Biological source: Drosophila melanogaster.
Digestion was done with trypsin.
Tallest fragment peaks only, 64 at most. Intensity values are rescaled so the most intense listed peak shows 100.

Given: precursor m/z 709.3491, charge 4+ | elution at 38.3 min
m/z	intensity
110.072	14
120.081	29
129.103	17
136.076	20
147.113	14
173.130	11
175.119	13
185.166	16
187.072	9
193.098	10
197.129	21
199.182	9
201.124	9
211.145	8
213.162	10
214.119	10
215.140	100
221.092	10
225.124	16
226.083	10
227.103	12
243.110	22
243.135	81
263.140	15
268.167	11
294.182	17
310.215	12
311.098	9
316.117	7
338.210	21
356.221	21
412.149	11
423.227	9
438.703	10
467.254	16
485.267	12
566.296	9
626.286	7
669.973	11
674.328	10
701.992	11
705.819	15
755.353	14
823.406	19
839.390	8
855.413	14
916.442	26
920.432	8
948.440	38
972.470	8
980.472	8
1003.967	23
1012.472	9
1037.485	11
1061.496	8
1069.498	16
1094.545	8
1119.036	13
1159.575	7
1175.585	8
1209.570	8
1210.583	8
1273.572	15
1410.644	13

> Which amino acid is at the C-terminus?
It is lysine (K).

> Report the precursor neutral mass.
Using (m/z − 1.00728) × 4, the mass is 2833.367 Da.

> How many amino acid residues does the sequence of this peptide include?
24 residues.

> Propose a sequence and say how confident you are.
ELIEIVNQGESIVHDTETKM[Oxidation]EEFK 0.99

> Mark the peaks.
110.072 = immonium H; 120.081 = immonium F; 129.103 = y1-H2O+; 147.113 = y1+; 173.130 = internal SI-CO; 185.166 = internal IV-CO; 187.072 = internal GE; 201.124 = internal SI; 213.162 = internal IV; 214.119 = internal VN; 215.140 = a2+; 225.124 = b2-H2O+; 243.110 = internal NQ; 243.135 = b2+; 294.182 = y2+; 338.210 = b3-H2O+; 356.221 = b3+; 423.227 = y3+; 467.254 = b4-H2O+; 485.267 = b4+; 705.819 = y11++; 755.353 = y12++; 855.413 = y14++; 916.442 = y16-CH4SO++; 948.440 = y16++; 980.472 = y17-CH4SO++; 1003.967 = y17-NH3++; 1012.472 = y17++; 1069.498 = y18++; 1094.545 = y9-CH4SO+; 1119.036 = y19++; 1175.585 = y20++; 1209.570 = y10-CH4SO+; 1210.583 = y10-CH4SO+ iso1; 1273.572 = y10+; 1410.644 = y11+

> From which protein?
Heat shock 70 kDa protein cognate 5 (Hsc70-5, P29845), residues 577 to 600.

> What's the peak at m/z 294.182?
The identity of the m/z 294.182 peak is y2+: the last 2 residues (FK), charge 1+.

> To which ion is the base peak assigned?
The peak at m/z 215.140 is a2+: the first 2 residues (EL), charge 1+, minus CO.

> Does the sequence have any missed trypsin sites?
Missed cleavage count: 1; located after K19.